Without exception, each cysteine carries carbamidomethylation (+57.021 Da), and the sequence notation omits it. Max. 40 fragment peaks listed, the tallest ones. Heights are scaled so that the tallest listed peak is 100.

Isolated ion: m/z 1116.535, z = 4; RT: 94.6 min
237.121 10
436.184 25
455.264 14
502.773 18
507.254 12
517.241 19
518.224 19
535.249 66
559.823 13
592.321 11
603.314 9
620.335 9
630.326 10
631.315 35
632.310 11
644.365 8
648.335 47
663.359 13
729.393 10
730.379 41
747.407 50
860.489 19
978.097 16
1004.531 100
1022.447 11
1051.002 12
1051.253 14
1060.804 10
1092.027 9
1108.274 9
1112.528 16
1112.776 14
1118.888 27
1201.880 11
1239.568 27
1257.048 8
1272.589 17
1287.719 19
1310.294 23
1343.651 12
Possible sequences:
* TYGNVLVLDNCIQCTERDECAYQEMLGLLPLMAHPNPK [probable, 90%]
Modifications: only the fixed ones
Chemical formula: C191H304N52O61S5
Matched intensity: 76%
Bonds covered: 10 of 37
Ions assigned:
237.121 10 a2
436.184 25 b4
455.264 14 y4
502.773 18 y9^2
507.254 12 a5
517.241 19 b5-H2O
518.224 19 b5-NH3
535.249 66 b5
559.823 13 none
592.321 11 y5
603.314 9 none
620.335 9 none
630.326 10 b6-H2O
631.315 35 b6-NH3
632.310 11 none
644.365 8 y12^2
648.335 47 b6
663.359 13 y6
729.393 10 b7-H2O
730.379 41 b7-NH3
747.407 50 b7
860.489 19 b8
978.097 16 none
1004.531 100 y9
1022.447 11 none
1051.002 12 none
1051.253 14 none
1060.804 10 none
1092.027 9 none
1108.274 9 none
1112.528 16 none
1112.776 14 none
1118.888 27 none
1201.880 11 y30^3
1239.568 27 y31^3
1257.048 8 none
1272.589 17 y32^3
1287.719 19 y12
1310.294 23 y33^3
1343.651 12 none

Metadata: Sample origin: Adineta vaga. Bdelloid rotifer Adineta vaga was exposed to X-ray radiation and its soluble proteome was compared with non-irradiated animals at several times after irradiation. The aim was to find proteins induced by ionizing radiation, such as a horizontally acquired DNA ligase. The sample: material: whole animal soluble protein extract. The digest was prepared with trypsin. The experiment used timsTOF Pro as its mass spectrometer.